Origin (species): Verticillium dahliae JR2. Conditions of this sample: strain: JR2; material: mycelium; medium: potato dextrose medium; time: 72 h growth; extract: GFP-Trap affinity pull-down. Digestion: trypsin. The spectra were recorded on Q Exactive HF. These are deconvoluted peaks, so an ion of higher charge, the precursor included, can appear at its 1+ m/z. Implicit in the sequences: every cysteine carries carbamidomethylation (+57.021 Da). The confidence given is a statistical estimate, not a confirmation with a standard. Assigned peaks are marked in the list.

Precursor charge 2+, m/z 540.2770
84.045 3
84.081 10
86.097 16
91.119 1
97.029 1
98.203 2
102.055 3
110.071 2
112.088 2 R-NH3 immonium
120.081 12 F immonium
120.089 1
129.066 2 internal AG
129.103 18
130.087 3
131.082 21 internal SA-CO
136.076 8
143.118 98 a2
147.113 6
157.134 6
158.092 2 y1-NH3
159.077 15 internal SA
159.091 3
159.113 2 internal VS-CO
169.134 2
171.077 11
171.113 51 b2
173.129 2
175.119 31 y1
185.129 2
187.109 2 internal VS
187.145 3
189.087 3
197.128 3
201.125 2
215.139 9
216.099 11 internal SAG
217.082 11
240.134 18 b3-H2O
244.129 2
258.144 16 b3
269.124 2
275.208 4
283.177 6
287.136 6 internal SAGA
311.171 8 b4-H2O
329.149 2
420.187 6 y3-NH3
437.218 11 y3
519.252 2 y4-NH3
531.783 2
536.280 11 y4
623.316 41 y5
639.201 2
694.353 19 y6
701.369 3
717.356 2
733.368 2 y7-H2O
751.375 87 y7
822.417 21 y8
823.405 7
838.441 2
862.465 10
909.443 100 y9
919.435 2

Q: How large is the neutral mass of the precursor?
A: Computed: 1078.539 Da. Method: (m/z − 1.00728) × 2.

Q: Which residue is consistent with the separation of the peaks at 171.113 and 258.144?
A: Delta = 87.031; match: serine (S) (residue mass 87.032).

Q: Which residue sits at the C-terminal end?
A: Arginine, i.e. R.

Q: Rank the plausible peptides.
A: AVSAGASVFDR - high

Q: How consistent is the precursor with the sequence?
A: Error in ppm: -1.2 (calculated m/z 540.2776).